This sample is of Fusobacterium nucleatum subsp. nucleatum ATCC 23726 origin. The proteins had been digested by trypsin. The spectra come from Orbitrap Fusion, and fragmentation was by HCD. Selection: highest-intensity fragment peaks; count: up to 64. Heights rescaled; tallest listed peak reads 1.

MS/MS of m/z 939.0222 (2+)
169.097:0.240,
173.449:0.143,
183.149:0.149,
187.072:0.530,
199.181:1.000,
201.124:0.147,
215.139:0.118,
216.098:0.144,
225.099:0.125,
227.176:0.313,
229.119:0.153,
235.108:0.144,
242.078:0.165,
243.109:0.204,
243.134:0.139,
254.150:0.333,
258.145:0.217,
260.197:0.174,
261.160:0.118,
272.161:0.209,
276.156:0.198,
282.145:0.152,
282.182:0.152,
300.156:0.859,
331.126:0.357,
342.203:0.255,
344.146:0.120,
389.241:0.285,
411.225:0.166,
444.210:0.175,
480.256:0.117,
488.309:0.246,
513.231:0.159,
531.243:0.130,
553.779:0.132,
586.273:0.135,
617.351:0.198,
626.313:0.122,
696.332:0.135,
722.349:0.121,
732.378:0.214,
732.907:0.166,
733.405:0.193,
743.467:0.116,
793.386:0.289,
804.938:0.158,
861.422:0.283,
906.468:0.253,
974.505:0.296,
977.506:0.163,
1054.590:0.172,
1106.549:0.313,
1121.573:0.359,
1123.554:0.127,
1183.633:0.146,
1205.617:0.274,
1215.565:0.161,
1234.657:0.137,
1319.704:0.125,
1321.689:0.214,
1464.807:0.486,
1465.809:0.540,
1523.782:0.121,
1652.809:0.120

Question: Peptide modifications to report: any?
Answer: No, none to report.

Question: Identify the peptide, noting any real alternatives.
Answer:
1) EGIIPAIESSHALAEVIK [almost certain, 98%]

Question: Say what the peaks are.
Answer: 300.156 is b(3); 1465.809 is y(14) iso1; 187.072 is b(2); 1464.807 is y(14); 1205.617 is b(12); 488.309 is y(4); 272.161 is a(3); 733.405 is y(14)++ iso1; 260.197 is y(2); 1054.590 is y(10); 732.907 is y(14)++; 411.225 is int. PAIE; 282.145 is b(3)-H2O; 282.182 is int. IPA; 1183.633 is y(11); 743.467 is y(7)
Apparently also in the isolation window: IIDSGASLFLEDEVIEK (2+), giving 227.176 is b(2); 276.156 is y(2); 342.203 is b(3); 389.241 is y(3); 617.351 is y(5); 732.378 is y(6); 861.422 is y(7); 974.505 is y(8); 1121.573 is y(9); 1234.657 is y(10); 1321.689 is y(11)